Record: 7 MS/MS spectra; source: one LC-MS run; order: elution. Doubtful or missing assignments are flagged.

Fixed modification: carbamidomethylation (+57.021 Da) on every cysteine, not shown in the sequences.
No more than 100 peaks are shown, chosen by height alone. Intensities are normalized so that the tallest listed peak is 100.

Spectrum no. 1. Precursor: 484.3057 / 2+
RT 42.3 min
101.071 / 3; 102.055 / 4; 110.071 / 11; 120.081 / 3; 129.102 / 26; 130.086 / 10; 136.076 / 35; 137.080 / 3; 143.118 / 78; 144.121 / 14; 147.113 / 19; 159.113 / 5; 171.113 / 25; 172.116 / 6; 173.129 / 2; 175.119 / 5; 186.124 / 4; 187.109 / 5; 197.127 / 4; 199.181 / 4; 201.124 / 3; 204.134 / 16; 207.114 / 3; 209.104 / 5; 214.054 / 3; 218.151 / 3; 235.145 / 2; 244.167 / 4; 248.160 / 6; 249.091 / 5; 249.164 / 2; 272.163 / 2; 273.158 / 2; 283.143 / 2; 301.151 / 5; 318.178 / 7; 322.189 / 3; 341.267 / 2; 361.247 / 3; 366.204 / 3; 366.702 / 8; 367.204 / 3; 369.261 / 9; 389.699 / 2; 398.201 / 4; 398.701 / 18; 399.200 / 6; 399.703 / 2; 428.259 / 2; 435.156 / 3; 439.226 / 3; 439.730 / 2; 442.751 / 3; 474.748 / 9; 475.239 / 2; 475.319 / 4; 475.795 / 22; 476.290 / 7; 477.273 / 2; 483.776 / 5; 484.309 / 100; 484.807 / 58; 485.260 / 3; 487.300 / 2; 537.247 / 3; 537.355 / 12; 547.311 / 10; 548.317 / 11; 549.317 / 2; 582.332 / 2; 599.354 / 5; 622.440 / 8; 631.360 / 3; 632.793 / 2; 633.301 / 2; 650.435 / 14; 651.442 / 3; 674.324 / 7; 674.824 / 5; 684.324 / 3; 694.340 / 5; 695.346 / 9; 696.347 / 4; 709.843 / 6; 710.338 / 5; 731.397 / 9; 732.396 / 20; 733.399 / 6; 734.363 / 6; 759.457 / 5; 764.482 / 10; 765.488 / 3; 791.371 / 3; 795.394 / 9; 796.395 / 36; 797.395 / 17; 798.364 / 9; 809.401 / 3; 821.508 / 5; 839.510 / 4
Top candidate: KPRPQITK - 55%
Measured neutral mass: 966.597 Da
Annotated peaks: 101.071 immonium Q, 129.102 y1-H2O, 130.086 y1-NH3, 147.113 y1, 248.160 y2, 249.164 y2 isotope, 361.247 y3, 475.795 precursor-NH3 2+, 484.309 precursor 2+, 484.807 precursor 2+ isotope, 821.508 b7, 839.510 y7

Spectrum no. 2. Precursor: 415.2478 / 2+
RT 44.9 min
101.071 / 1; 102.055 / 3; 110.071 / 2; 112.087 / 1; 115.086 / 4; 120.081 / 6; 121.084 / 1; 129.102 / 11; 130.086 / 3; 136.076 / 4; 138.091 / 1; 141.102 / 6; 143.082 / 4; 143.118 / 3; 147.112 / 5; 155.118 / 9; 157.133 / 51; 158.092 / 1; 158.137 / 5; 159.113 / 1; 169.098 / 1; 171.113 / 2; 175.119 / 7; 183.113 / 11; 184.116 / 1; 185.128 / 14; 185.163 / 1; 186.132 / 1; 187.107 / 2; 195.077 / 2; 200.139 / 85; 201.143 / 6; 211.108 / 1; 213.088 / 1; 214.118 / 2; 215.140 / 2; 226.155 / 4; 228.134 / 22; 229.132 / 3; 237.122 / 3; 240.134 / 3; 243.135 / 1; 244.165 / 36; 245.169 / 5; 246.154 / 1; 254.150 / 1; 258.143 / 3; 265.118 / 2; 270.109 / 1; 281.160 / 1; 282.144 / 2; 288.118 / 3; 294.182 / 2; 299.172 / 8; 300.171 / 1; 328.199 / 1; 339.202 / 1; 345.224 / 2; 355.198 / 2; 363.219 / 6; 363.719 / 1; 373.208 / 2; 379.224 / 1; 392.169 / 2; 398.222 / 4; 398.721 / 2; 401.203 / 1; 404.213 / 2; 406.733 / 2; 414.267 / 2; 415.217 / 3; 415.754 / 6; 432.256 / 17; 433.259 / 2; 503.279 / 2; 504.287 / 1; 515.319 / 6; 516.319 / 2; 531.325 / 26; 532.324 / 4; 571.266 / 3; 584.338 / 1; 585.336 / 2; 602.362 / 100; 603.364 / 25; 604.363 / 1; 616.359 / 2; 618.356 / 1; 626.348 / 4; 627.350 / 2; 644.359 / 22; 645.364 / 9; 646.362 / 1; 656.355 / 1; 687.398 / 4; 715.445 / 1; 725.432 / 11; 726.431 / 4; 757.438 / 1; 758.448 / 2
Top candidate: unassigned
Measured neutral mass: 828.481 Da

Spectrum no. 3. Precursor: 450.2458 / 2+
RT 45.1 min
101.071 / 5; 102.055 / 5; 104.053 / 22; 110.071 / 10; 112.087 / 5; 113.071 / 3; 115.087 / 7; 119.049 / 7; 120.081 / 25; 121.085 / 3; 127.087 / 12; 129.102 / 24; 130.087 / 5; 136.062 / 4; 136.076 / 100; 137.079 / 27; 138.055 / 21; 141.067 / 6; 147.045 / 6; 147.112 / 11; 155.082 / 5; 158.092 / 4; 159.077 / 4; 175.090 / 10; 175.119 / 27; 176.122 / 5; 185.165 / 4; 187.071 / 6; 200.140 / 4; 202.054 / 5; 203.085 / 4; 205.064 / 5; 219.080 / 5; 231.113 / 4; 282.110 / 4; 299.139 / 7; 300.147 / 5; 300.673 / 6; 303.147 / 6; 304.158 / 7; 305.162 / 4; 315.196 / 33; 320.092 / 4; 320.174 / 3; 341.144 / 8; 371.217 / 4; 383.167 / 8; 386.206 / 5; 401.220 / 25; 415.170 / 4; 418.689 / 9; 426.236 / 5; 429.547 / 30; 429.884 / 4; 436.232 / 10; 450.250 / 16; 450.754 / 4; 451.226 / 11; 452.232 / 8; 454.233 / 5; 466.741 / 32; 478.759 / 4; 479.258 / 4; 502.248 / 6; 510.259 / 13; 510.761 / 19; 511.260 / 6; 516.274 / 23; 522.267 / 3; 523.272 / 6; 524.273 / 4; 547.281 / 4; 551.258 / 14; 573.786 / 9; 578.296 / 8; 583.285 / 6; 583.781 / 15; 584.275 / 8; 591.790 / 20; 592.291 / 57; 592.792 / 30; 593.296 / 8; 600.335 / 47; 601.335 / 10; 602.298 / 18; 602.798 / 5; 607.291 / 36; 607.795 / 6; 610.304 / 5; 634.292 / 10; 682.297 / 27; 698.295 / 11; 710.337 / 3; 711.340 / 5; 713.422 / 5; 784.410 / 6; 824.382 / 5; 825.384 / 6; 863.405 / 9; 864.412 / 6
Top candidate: ADIPENIK - 70%
Measured neutral mass: 898.477 Da
Annotated peaks: 102.055 immonium E, 129.102 y1-H2O, 130.087 y1-NH3, 147.112 y1, 159.077 a2, 187.071 b2, 300.673 y5 2+, 600.335 y5, 601.335 y5 isotope, 713.422 y6

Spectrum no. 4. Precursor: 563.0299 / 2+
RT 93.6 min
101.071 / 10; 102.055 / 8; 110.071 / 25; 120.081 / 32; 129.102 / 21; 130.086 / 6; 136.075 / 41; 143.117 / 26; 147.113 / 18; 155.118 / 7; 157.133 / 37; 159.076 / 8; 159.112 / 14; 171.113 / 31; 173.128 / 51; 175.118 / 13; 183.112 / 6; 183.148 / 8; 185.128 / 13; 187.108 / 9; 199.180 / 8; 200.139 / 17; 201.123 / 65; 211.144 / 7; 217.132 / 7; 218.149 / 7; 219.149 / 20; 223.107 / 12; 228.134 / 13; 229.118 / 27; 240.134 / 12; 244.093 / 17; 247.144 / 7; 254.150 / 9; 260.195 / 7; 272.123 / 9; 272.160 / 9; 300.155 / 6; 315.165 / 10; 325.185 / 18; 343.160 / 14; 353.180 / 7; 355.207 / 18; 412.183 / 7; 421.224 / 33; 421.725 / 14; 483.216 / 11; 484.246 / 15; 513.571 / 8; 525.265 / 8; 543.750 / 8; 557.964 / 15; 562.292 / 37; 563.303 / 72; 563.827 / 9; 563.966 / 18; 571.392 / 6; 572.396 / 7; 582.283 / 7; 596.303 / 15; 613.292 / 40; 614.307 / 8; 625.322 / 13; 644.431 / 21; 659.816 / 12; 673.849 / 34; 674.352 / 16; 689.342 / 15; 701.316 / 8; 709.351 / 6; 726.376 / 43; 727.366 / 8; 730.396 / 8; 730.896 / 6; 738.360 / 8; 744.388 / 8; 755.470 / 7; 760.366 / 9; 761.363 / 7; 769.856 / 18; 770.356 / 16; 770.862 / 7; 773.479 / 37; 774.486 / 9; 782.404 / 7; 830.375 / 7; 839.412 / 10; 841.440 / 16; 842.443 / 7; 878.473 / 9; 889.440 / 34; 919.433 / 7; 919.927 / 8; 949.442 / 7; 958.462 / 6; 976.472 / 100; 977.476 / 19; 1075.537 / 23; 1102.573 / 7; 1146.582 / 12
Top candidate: unknown
Measured neutral mass: 1124.045 Da
Some peaks fit a peptide that may have been co-isolated: IGTVGDAVSYIEEHAK [z=3] - 147.113 y1, 171.113 b2, 218.149 y2, 272.160 b3, 355.207 y3, 613.292 y5, 726.376 y6, 889.440 y7, 976.472 y8, 1075.537 y9, 1146.582 y10

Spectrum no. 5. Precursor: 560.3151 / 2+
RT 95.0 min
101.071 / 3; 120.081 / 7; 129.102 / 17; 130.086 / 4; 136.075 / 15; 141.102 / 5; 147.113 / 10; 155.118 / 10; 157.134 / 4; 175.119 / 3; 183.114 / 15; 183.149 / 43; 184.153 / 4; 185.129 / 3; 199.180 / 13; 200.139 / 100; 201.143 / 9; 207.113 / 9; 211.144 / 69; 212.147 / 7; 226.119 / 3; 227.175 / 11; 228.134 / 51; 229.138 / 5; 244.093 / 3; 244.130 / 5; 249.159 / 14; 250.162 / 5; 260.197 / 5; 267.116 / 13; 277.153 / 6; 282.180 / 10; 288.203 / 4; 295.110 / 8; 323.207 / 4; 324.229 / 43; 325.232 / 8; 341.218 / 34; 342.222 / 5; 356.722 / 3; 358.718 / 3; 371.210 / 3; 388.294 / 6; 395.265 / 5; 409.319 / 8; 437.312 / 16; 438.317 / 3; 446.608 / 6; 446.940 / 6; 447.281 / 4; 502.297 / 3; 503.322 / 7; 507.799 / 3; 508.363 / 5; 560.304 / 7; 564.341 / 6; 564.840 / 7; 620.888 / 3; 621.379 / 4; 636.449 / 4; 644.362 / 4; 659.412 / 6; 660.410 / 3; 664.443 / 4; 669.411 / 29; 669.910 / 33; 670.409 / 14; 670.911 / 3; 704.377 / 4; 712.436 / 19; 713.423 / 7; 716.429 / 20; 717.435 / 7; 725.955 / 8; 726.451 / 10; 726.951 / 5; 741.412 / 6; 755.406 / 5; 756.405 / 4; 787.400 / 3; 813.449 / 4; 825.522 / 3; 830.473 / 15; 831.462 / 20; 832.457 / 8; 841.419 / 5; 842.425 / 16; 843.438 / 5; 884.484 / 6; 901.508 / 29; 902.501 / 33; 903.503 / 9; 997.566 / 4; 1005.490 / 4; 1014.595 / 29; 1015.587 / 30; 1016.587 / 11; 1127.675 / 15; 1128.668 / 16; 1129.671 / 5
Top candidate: MYLPIVDLR - 45%
Measured neutral mass: 1118.616 Da
Annotated peaks: 136.075 immonium Y, 175.119 y1, 267.116 a2, 288.203 y2, 295.110 b2, 356.722 y6 2+, 502.297 y4, 712.436 y6, 825.522 y7
Likely co-fragmented peptide: NLLPLIIANGGVDKIK [z=3] - 147.113 y1, 228.134 b2, 260.197 y2, 341.218 b3, 388.294 y3, 503.322 y4, 659.412 y6, 664.443 b6, 716.429 y7, 830.473 y8, 901.508 y9, 1014.595 y10, 1127.675 y11

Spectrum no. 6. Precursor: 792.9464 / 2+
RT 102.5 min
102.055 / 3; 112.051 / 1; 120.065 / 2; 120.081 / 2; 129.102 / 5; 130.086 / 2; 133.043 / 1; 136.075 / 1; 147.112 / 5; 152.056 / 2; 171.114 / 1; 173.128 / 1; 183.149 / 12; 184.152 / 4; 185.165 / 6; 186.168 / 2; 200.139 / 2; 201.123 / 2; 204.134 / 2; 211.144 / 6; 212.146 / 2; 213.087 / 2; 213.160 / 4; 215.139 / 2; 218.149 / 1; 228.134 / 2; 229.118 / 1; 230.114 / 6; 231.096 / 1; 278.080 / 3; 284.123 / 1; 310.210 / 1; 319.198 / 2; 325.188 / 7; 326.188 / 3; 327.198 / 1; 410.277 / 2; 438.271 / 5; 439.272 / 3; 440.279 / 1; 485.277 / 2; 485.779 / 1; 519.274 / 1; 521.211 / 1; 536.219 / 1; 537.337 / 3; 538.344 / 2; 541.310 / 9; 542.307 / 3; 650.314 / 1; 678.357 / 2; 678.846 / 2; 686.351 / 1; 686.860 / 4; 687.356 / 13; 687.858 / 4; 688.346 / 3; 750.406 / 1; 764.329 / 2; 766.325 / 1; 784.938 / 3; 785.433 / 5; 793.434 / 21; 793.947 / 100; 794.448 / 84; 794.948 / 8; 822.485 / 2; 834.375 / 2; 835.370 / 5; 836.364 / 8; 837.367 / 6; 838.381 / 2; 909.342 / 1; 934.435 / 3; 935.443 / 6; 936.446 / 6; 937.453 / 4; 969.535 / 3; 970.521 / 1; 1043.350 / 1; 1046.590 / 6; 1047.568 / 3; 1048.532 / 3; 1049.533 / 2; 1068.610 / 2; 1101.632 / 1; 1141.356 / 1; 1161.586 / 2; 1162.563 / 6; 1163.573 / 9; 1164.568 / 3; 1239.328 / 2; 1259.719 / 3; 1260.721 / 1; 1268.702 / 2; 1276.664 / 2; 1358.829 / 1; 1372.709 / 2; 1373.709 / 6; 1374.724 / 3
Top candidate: no confident match
Measured neutral mass: 1583.878 Da

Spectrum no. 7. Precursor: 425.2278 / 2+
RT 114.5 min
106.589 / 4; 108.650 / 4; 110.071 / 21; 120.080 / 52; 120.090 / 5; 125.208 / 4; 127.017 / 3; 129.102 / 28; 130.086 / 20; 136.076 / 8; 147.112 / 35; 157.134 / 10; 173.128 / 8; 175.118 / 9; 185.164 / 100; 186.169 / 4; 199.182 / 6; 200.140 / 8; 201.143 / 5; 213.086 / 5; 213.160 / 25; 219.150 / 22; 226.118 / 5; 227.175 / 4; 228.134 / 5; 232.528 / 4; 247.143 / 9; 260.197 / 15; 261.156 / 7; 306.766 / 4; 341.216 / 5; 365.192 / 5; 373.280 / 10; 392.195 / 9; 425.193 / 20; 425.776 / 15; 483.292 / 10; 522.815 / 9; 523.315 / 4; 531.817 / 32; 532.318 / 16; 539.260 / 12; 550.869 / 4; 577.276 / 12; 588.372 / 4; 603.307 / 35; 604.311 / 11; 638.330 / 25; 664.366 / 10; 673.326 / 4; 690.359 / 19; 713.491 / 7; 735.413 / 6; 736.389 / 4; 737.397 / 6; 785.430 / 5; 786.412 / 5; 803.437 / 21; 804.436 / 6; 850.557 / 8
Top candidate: unassigned
Measured neutral mass: 848.441 Da

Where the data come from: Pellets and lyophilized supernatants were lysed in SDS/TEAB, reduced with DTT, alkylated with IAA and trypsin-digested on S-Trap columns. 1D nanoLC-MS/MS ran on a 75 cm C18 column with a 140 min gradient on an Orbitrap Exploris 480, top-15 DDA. Proteins were subjected to digestion with trypsin. Setup: Orbitrap Exploris 480, HCD.